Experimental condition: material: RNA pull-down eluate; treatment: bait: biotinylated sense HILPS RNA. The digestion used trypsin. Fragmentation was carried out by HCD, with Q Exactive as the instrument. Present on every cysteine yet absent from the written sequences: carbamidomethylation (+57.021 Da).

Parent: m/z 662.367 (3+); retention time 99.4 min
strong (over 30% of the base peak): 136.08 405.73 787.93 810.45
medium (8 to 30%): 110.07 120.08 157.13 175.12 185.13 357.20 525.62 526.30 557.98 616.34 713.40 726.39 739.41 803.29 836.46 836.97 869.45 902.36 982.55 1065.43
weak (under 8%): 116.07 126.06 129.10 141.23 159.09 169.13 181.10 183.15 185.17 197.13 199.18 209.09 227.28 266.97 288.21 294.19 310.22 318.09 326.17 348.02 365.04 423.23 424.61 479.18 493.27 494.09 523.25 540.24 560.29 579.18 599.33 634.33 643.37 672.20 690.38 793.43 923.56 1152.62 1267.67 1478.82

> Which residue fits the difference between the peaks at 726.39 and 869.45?
The residue matching the gap of 143.06 is glutamate (E) with methylation, residue mass 143.06.

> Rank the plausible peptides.
AIEPPPLDAVIE[+14.0157]AEHTLR
Confidence: highly likely

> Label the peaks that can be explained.
imm(H) 110.07
a2 157.13
y1 175.12
b2 185.13
y2 288.21
internal PLD 326.17
internal PPLD 423.23
y4 526.30
y11^2 634.33
y6 726.39
y13^2 739.41
y14^2 787.93
y15^2 836.46
y15^2 isotope 836.97
y7 869.45
y8 982.55
y10 1152.62
y11 1267.67